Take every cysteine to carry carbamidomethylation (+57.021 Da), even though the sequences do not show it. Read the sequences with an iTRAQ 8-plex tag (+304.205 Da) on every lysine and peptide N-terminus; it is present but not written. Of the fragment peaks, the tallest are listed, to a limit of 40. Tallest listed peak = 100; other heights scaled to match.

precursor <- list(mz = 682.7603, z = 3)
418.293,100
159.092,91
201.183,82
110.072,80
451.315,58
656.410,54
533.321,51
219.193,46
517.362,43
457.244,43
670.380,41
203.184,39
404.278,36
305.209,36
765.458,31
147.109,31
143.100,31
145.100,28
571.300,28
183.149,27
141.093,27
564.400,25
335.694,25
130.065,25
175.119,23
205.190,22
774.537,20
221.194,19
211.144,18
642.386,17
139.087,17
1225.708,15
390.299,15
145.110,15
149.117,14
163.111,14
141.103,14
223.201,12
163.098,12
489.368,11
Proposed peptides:
1) LVPGWTKPITIGR | probable
PTMs: only the fixed ones; Elemental formula: C82[13C]14H160N24[15N]2O22; Mass error: -1.0 ppm; Share of listed intensity explained: 27%; Bonds covered: 4 of 12; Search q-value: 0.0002; Organism: Homo sapiens
Annotation: 418.293 [b1] | 159.092 [Imm-W] | 656.410 [y6] | 517.362 [b2] | 765.458 [y11^2+] | 175.119 [y1] | 390.299 [a1] | 489.368 [a2]

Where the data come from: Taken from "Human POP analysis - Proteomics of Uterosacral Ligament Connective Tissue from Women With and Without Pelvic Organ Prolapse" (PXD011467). Taxonomy: Homo sapiens. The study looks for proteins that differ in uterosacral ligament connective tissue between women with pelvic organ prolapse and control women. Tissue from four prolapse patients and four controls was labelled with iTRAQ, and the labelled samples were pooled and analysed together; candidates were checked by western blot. Conditions of this sample: material: uterosacral ligament connective tissue. Digestion protease: trypsin. Run on Q Exactive.